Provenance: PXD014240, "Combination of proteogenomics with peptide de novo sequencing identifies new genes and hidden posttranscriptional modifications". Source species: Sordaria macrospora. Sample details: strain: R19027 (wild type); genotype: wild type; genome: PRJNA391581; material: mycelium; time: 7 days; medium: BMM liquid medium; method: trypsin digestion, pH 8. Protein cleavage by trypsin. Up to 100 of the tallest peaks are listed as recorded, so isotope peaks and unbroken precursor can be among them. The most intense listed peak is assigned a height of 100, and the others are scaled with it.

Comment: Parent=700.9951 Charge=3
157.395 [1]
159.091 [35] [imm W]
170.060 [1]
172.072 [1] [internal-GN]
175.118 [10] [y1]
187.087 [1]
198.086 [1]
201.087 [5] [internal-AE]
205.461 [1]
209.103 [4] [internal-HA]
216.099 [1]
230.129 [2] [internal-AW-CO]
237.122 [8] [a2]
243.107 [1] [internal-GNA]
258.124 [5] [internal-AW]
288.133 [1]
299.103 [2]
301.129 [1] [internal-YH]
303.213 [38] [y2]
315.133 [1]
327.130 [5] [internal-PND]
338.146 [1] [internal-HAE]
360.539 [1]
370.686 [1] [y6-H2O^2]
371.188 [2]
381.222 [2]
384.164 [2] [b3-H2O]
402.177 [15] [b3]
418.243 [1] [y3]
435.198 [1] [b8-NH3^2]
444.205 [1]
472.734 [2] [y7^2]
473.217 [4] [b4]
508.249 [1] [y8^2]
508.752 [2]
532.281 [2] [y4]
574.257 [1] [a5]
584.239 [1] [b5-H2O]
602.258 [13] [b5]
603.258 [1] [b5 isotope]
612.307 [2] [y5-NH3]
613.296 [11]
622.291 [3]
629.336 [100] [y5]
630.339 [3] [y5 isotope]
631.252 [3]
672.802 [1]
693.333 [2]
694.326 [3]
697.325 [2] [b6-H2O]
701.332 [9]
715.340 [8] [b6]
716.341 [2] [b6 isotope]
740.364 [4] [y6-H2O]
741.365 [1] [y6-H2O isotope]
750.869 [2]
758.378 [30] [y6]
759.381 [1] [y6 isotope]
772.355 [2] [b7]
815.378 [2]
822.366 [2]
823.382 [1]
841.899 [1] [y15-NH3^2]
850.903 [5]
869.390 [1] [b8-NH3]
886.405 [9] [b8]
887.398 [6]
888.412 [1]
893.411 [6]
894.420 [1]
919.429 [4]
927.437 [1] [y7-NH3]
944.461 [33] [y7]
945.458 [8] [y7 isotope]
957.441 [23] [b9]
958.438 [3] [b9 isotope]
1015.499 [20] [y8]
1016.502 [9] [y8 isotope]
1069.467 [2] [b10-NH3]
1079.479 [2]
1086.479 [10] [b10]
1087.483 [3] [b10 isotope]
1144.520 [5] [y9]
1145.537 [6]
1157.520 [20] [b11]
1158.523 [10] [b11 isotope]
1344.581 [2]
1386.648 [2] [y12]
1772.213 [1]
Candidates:
#1 TYHAEIGNAEAWEPNDKR [0.99]
Monoisotopic mass: 2099.9661 Da | Error: -1.2 ppm | Explained intensity: 84% | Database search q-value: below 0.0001 | Precursor neutral mass: 2099.963 Da | Residues whose order the peaks leave open: T1-H3